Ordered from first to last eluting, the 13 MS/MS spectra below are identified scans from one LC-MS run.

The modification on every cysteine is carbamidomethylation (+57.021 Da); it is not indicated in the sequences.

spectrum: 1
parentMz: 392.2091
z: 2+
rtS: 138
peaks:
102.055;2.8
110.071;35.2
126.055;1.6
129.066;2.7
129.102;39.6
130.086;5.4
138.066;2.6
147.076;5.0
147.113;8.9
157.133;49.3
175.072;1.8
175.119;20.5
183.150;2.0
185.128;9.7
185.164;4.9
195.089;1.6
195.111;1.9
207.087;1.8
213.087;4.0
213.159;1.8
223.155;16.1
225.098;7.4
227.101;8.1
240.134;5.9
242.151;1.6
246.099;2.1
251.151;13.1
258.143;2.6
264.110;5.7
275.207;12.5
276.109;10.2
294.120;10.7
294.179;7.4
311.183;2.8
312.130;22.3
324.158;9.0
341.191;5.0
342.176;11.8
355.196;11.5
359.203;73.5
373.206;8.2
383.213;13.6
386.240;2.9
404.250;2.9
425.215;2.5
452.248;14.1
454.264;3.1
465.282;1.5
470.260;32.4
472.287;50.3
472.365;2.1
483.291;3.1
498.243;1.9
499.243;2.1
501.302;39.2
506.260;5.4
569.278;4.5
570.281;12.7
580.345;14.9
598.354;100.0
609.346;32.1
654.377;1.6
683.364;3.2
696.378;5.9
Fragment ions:
110.07	imm. H
147.08	a2
175.07	b2
175.12	y1
294.12	b3-H2O
312.13	b3
341.19	y3-H2O
342.18	y3-NH3
359.20	y3
425.22	b4
472.29	y4
609.35	y5
696.38	y6
Candidates:
1. SSHLPSR: 98%
Precursor error: +0.2 ppm
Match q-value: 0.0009
Order not shown by the fragments: P5-S6

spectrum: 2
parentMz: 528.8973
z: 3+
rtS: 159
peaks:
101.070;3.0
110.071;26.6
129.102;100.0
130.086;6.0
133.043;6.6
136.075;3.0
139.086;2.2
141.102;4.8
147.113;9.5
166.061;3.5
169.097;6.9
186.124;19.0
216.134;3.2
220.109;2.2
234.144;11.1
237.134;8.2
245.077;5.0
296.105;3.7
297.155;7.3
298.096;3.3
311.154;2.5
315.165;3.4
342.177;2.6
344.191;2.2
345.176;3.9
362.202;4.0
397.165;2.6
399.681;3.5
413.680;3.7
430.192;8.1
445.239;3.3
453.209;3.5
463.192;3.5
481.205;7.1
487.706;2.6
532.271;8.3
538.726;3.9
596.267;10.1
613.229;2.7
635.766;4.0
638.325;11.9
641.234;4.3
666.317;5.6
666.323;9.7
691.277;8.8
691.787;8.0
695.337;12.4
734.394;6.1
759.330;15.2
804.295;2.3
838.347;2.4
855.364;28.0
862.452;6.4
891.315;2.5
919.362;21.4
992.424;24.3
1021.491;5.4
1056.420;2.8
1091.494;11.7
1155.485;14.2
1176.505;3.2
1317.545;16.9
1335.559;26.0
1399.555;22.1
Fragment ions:
101.07	imm. Q
110.07	imm. H
129.10	y1-H2O
130.09	y1-NH3
133.04	imm. C(cam)
136.08	imm. Y
147.11	y1
169.10	b2-NH3
186.12	b2
216.13	y2-H2O
234.14	y2
297.16	b3-H2O
315.17	b3
344.19	y3-H2O
345.18	y3-NH3
362.20	y3
397.17	int VHC
413.68	b7++
430.19	b4
445.24	y4-CH4SO
481.21	int EDVH
532.27	y5-CH4SO
538.73	b9++
596.27	y5
635.77	y10++
638.33	a6
666.32	b6
691.28	y11-H2O++
695.34	y6-CH4SO
759.33	y6
855.36	y7-CH4SO
919.36	y7
992.42	y8-CH4SO
1056.42	y8
1091.49	y9-CH4SO
1155.49	y9
1335.56	y11-CH4SO
1399.56	y11
Candidates:
1. GKEDVHCYSM[+15.9949]QSK: 99%
Precursor error: -0.5 ppm
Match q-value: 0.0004
Order not shown by the fragments: G1-K2

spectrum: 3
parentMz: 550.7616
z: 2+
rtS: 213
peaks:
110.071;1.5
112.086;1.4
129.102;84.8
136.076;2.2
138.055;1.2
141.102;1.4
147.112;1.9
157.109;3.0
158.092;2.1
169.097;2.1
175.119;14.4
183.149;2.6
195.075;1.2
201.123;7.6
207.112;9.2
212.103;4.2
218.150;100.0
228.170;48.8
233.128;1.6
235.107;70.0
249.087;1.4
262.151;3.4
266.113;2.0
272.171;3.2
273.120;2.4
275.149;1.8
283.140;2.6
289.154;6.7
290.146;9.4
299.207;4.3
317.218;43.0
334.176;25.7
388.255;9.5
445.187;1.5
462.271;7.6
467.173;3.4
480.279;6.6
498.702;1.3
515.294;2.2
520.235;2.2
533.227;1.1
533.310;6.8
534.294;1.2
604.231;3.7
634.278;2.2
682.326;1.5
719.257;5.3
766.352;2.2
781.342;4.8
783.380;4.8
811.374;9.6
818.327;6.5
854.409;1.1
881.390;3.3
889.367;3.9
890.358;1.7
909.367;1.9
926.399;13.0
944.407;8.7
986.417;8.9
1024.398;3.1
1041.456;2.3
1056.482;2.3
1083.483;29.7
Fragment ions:
112.09	imm. R-NH3
136.08	imm. Y
157.11	y1-H2O
158.09	y1-NH3
175.12	y1
273.12	y2-NH3
290.15	y2
520.24	y4
634.28	y6
682.33	b6
781.34	y7
783.38	a7
811.37	b7
909.37	b8-NH3
926.40	b8
944.41	y8
Candidates:
1. RYFGGTEDR: 90%
Precursor error: +3.6 ppm
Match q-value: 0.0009
Order not shown by the fragments: none

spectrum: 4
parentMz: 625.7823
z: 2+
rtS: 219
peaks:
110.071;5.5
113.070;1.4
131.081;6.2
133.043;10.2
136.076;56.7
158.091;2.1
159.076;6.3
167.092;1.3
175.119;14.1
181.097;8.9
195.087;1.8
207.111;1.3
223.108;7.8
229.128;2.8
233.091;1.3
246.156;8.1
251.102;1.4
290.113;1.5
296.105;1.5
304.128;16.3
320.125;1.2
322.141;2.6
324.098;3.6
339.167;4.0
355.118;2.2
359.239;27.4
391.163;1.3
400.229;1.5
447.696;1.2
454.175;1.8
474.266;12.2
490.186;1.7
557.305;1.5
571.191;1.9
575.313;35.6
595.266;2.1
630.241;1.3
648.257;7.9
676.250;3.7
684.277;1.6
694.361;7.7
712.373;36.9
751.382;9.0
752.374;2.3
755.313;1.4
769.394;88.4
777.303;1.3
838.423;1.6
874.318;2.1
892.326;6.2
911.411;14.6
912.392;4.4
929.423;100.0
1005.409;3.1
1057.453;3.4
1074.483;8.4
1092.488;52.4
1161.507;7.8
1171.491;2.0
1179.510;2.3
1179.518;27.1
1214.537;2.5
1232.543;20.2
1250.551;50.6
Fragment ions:
110.07	imm. H
131.08	a2
133.04	imm. C(cam)
136.08	imm. Y
158.09	y1-NH3
159.08	b2
167.09	int GH-CO
175.12	y1
195.09	int GH
223.11	int SY-CO
229.13	y2-NH3
233.09	int SY-H2O
246.16	y2
251.10	int SY
296.11	int YC-CO
304.13	b3-H2O
322.14	b3
324.10	int YC
355.12	int CGH
359.24	y3
474.27	y4
557.31	y5-H2O
575.31	y5
648.26	a6
676.25	b6
694.36	y6-H2O
712.37	y6
751.38	y7-H2O
752.37	y7-NH3
769.39	y7
777.30	b7
874.32	b8-H2O
892.33	b8
911.41	y8-H2O
912.39	y8-NH3
929.42	y8
1005.41	b9
1074.48	y9-H2O
1092.49	y9
1161.51	y10-H2O
1179.52	y10
1250.55	precursor
Candidates:
1. ASYCGHTDIAR: 99%
Precursor error: -0.7 ppm
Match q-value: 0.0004
Order not shown by the fragments: none

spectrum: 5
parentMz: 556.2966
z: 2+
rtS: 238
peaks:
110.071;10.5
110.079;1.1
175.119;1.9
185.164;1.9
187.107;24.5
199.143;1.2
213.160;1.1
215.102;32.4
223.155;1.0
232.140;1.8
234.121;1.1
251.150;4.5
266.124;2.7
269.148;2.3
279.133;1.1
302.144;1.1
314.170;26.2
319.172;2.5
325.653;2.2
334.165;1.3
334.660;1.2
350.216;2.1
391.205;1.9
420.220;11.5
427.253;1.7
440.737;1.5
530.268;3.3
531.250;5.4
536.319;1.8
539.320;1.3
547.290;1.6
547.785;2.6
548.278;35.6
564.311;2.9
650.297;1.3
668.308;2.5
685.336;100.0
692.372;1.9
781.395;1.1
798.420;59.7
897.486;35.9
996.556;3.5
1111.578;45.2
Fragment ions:
110.07	imm. H
175.12	y1
185.16	int VL-CO
187.11	a2
199.14	int VV
213.16	int VL
215.10	b2
223.16	int LH-CO
232.14	y2
251.15	int LH
266.12	int HQ
302.14	y3-NH3
314.17	b3
319.17	y3
334.17	y6-H2O++
334.66	y6-NH3++
350.22	int VLH
391.21	y7-NH3++
420.22	y4
427.25	b4
530.27	y5-H2O
531.25	y5-NH3
536.32	a5
547.29	precursor-H2O++
547.79	precursor-NH3++
548.28	y5
564.31	b5
668.31	y6-NH3
685.34	y6
692.37	b6
781.40	y7-NH3
798.42	y7
897.49	y8
996.56	y9
1111.58	precursor
Candidates:
1. DVVLHQTSGR: 99%
Precursor error: +0.4 ppm
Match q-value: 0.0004
Order not shown by the fragments: none

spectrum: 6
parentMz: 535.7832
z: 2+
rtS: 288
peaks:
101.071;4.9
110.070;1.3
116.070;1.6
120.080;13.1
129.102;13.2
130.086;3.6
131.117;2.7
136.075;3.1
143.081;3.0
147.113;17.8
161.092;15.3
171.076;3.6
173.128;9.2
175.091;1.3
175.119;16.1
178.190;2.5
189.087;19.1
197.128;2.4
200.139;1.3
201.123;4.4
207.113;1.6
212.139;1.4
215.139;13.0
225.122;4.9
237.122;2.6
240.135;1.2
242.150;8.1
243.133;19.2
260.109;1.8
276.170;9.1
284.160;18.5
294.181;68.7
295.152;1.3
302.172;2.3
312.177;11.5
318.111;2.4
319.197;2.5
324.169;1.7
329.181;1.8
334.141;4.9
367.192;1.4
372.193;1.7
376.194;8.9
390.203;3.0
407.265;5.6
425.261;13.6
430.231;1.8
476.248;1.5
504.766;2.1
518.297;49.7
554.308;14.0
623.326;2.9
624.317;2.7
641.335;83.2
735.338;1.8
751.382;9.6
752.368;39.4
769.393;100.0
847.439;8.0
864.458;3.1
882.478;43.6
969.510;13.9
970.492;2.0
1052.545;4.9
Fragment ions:
101.07	imm. Q
110.07	imm. H
161.09	a2
171.08	b2-H2O
173.13	int SI-CO
175.12	y1
189.09	b2
201.12	int SI
215.14	int EL-CO
225.12	int EL-H2O
242.15	int IQ
243.13	int EL
284.16	b3-H2O
295.15	y2-NH3
302.17	b3
312.18	y2
329.18	int SIQ
376.19	y6-H2O++
425.26	y3
430.23	b4
476.25	y8-H2O++
554.31	y4
623.33	y5-H2O
641.34	y5
751.38	y6-H2O
752.37	y6-NH3
769.39	y6
882.48	y7
969.51	y8
Candidates:
1. TSIQSELHR: 99%
Precursor error: +0.2 ppm
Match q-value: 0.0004
Order not shown by the fragments: none

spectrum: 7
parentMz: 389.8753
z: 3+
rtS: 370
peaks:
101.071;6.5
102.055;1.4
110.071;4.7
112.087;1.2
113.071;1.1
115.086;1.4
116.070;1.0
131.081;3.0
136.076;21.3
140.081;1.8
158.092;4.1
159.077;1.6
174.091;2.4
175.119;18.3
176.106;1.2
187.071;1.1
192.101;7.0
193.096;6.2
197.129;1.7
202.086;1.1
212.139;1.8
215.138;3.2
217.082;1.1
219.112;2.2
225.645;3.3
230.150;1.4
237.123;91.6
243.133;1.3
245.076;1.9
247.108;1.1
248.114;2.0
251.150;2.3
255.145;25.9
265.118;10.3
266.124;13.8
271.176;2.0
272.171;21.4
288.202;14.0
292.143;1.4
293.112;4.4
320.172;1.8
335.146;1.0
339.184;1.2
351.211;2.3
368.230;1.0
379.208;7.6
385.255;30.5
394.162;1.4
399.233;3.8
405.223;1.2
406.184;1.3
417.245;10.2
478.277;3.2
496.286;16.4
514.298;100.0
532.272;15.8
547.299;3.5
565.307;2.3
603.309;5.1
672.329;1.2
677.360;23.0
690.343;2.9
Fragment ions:
101.07	a2
102.06	imm. E
110.07	imm. H
112.09	imm. R-NH3
158.09	y1-NH3
175.12	y1
248.11	b3-H2O
266.12	b3
271.18	y2-NH3
288.20	y2
351.21	a4
379.21	b4
399.23	y3-H2O
417.25	y3
478.28	b5
532.27	y4
547.30	b6-H2O
565.31	b6
603.31	y5
672.33	y6-H2O
690.34	y6
Candidates:
1. GAHLVSADELR: 99%
Precursor error: -0.3 ppm
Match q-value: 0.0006
Order not shown by the fragments: G1-H3

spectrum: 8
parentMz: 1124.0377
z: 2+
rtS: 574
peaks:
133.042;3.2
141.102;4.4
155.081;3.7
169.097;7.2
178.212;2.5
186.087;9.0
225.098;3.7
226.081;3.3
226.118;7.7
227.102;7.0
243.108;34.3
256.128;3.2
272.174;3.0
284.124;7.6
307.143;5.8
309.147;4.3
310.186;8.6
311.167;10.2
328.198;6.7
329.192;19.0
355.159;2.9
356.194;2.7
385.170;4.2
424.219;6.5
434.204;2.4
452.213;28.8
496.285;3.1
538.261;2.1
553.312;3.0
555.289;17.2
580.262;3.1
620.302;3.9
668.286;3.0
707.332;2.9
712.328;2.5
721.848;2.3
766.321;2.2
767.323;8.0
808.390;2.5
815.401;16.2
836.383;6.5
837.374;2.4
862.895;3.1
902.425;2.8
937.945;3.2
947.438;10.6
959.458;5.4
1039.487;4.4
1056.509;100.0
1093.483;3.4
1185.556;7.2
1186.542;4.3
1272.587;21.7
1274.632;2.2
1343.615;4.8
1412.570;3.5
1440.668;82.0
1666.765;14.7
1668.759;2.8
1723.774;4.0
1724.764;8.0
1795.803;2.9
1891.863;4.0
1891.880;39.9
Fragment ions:
141.10	int PA-CO
155.08	int GP
169.10	int PA
186.09	b2
225.10	b3-H2O
226.08	b3-NH3
226.12	int PAG
227.10	int PE
243.11	b3
256.13	int PAS
272.17	y2
284.12	int GPE
328.20	a4
329.19	y3
355.16	int AGPE
356.19	b4
385.17	int EPAS
452.21	int PAGPE
538.26	y5-NH3
555.29	y5
712.33	y14-NH3++
815.40	y7
902.43	y8
959.46	y9
1039.49	y10-NH3
1056.51	y10
1185.56	y11
1272.59	y12
1343.62	y13
1440.67	y14
1666.77	y16
1723.77	y17
1724.76	y17 13C
1891.88	y19
Candidates:
1. ANGLPAGPEPASEPGSPYPEGPR: 99%
Precursor error: +0.2 ppm
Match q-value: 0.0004
Order not shown by the fragments: A1-N2, P5-A6, P8-E9, P17-Y18, P19-E20, P22-R23

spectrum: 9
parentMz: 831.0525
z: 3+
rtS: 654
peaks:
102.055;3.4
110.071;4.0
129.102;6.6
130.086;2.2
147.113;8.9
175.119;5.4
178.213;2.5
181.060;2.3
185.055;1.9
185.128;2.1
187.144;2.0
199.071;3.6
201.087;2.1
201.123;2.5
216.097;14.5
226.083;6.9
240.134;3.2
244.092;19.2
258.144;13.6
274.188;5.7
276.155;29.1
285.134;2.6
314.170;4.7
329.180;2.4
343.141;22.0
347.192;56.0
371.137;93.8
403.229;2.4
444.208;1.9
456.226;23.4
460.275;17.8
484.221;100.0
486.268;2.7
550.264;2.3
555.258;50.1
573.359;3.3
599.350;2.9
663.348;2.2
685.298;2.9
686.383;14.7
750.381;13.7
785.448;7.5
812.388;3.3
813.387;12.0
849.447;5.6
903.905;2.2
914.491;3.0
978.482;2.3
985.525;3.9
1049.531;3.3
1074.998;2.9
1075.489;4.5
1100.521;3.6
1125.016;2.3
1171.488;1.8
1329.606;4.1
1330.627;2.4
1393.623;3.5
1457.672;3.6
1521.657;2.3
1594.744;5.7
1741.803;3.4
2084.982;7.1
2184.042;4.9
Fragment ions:
102.06	imm. E
110.07	imm. H
175.12	y1
216.10	a2
226.08	b2-H2O
244.09	b2
274.19	y2
403.23	y3
444.21	b4
486.27	y4-CH4SO
550.26	y4
599.35	y5-CH4SO
663.35	y5
686.38	y6-CH4SO
750.38	y6
785.45	y7-CH4SO
849.45	y7
914.49	y8-CH4SO
978.48	y8
985.53	y9-CH4SO
1049.53	y9
1075.00	y18++
1393.62	y12
1594.74	y14-CH4SO
1741.80	y15-CH4SO
2084.98	y18-CH4SO
2184.04	y19-CH4SO
Candidates:
1. NEVTLEFHQNDDAEVSLM[+15.9949]EVR: 90%
Precursor error: +1.0 ppm
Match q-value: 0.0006
Order not shown by the fragments: N1-E2, L5-Q9, N10-D12

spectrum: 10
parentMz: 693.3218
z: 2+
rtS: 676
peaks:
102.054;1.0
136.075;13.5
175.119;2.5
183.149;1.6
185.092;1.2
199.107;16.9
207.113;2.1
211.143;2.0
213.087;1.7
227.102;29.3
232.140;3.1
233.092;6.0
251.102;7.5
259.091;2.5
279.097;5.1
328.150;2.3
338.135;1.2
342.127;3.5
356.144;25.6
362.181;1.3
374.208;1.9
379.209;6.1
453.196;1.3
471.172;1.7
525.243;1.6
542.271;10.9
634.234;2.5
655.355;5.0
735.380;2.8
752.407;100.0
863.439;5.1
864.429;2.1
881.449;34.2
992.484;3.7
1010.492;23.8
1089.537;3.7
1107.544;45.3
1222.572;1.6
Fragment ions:
102.05	imm. E
136.08	imm. Y
175.12	y1
183.15	int PI-CO
185.09	int DP-CO
199.11	int PE-CO
211.14	int PI
213.09	int DP
227.10	int PE
232.14	y2
251.10	a2
259.09	int EE
279.10	b2
338.14	int PEE-H2O
342.13	int DPE
356.14	int PEE
362.18	y3-NH3
374.21	int PIY
379.21	y3
453.20	int PEEP
471.17	int DPEE
525.24	y4-NH3
542.27	y4
634.23	b5
655.36	y5
735.38	y6-NH3
752.41	y6
863.44	y7-H2O
864.43	y7-NH3
881.45	y7
992.48	y8-H2O
1010.49	y8
1089.54	y9-H2O
1107.54	y9
1222.57	y10
Candidates:
1. YDPEEPIYFGR: 99%
Precursor error: -0.6 ppm
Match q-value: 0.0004
Order not shown by the fragments: none

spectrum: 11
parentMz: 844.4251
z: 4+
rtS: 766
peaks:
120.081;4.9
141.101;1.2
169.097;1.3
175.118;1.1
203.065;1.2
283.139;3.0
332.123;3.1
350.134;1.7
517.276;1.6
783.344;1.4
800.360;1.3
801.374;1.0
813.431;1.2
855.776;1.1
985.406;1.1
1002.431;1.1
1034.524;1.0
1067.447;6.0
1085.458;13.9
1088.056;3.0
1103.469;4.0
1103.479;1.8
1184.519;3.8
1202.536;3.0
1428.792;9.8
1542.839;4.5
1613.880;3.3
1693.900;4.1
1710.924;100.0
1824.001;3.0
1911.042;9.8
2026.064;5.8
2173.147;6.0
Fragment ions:
120.08	imm. F
141.10	int PA-CO
169.10	int PA
175.12	y1
203.07	int SD
283.14	int PAN
332.12	int FDS-H2O
350.13	int FDS
517.28	y5
783.34	b7-NH3
800.36	b7
985.41	b9-NH3
1002.43	b9
1034.52	y9
1085.46	b10-H2O
1103.48	b10
1184.52	b11-H2O
1202.54	b11
1428.79	y13
1542.84	y14
1613.88	y15
1693.90	y16-NH3
1710.92	y16
1824.00	y17
1911.04	y18
2026.06	y19
2173.15	y20
Candidates:
1. QYQHGSVSDTVFDSIPANPALLTYPRPGTSR: 90%
Precursor error: +0.6 ppm
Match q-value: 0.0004
Order not shown by the fragments: Q1-V7, S8-D9, P19-L22, T23-R26, P27-S30

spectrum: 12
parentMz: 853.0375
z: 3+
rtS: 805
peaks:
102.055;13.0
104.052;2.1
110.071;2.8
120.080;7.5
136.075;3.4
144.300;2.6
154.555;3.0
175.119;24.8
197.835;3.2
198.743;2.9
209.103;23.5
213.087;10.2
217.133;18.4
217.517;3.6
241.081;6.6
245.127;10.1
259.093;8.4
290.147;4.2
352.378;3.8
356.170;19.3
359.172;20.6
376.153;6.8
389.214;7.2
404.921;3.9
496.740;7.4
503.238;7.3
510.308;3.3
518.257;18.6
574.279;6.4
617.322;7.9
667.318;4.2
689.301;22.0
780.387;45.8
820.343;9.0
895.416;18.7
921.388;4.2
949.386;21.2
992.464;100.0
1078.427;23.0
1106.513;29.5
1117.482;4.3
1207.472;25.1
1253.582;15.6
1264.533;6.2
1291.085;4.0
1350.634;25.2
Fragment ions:
102.06	imm. E
104.05	imm. M
110.07	imm. H
120.08	imm. F
136.08	imm. Y
175.12	y1
209.10	b2
213.09	int PD
217.13	int PF-CO
241.08	int EE-H2O
245.13	int PF
259.09	int EE
290.15	y2
356.17	b3
359.17	int PFN
376.15	int PDY
389.21	y3
496.74	y8++
503.24	b4
518.26	y4
574.28	b5
617.32	y5
689.30	b6
780.39	y6
820.34	b7
895.42	y7
921.39	a8
949.39	b8
992.46	y8
1078.43	b9
1106.51	y9
1207.47	b10
1253.58	y10
1350.63	y11
Candidates:
1. AHFFADMEEEPFNPDYVEVDR: 99%
Precursor error: +0.1 ppm
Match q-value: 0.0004
Order not shown by the fragments: A1-H2

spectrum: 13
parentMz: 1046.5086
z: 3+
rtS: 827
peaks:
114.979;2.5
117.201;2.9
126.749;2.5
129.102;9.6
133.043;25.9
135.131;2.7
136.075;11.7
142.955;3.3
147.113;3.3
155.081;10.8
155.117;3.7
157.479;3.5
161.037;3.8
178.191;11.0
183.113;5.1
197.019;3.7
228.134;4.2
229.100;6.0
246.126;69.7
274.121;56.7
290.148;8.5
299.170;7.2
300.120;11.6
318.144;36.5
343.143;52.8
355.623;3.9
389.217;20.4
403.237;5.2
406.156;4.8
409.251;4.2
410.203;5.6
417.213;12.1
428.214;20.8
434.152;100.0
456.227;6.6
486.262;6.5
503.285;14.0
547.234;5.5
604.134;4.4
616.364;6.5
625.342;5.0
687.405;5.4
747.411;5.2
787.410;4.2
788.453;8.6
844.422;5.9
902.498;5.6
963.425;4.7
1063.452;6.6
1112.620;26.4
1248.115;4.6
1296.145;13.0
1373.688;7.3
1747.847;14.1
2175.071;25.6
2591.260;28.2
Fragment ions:
129.10	y1-H2O
133.04	a1
136.08	imm. Y
147.11	y1
155.08	int PG
228.13	int LN
246.13	a2
274.12	b2
299.17	int ALN
300.12	int PSD
318.14	int PGY
406.16	a3
417.21	int PGYV
428.21	int PSDK
434.15	b3
486.26	y4-NH3
503.29	y4
547.23	b4
616.36	y5
687.41	y6
788.45	y7
902.50	y8
963.43	b8
1112.62	y10
1296.15	y23++
1373.69	y12
1747.85	y15
2175.07	y19
2591.26	y23
Candidates:
1. CLCLPGYVPSDKPNYCTPLNTALNLEK: 99%
Precursor error: +0.3 ppm
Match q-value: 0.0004
Order not shown by the fragments: C1-L2, P5-V8, P9-K12, P13-Y15, C16-T17, P18-L19, N24-E26

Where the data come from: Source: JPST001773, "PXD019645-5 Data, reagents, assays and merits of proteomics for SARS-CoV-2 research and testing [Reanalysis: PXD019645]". enzyme=trypsin. Which instrument? Orbitrap Fusion Lumos.